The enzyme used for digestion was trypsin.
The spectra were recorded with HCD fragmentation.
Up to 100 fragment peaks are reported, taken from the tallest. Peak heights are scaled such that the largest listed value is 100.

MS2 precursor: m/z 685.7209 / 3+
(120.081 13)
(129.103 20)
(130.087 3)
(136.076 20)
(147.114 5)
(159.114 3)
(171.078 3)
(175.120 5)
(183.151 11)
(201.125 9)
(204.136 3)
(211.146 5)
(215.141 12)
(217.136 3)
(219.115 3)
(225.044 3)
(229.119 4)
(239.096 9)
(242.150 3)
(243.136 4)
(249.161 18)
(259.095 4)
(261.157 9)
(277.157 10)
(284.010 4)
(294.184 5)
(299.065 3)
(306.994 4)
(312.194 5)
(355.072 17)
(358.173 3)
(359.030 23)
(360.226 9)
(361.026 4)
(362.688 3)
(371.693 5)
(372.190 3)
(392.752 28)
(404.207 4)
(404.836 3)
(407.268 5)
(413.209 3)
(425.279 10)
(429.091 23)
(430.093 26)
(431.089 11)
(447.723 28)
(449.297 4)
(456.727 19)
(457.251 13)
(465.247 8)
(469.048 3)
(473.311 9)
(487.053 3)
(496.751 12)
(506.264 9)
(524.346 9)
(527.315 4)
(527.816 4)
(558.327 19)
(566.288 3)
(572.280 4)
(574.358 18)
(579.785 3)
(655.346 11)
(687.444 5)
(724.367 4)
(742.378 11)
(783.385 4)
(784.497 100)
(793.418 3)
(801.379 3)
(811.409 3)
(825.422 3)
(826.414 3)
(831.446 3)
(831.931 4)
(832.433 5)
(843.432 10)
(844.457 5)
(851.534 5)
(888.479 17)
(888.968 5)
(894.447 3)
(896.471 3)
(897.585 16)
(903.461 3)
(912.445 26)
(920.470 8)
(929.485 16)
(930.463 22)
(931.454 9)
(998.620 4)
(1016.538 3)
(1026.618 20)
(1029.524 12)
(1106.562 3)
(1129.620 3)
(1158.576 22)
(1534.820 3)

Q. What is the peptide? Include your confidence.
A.
1. DGGKPSLSTSVELPITIVNK 0.99

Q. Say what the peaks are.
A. y7 = 784.497, y7^2 = 392.752, b10-18 = 912.445, b10 = 930.463, b12 = 1158.576, y1-18 = 129.103, y9 = 1026.618, b10-18^2 = 456.727, y5 = 574.358, y8 = 897.585, internal-IT = 215.141, b11 = 1029.524, internal-LP-28 = 183.151, b8 = 742.378, b7 = 655.346, internal-LPIT = 425.279, b9 = 843.432, b11-18^2 = 506.264, y3 = 360.226, internal-PITIV = 524.346, y2 = 261.157, y4 = 473.311, internal-SL = 201.125, internal-PIT = 312.194, internal-LP = 211.146, y6 = 687.444, y1 = 147.114, internal-PIT-18 = 294.184, b8^2 = 371.693, y8^2 = 449.297, internal-EL = 243.136, b8-18 = 724.367, internal-VE = 229.119, b9-18 = 825.422, y1-17 = 130.087, b12^2 = 579.785, b5-18^2 = 219.115, b8-18^2 = 362.688, b9-18^2 = 413.209, b4 = 358.173, b4-17^2 = 171.078

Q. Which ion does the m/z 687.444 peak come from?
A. The ion y6 accounts for m/z 687.444: the last 6 residues (ITIVNK), charge 1+.

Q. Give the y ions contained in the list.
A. y1, y2, y3, y4, y5, y6, y7, y8 and y9.

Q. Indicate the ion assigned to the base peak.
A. Ion: y7. m/z: 784.497. Corresponds to the last 7 residues (PITIVNK), charge 1+.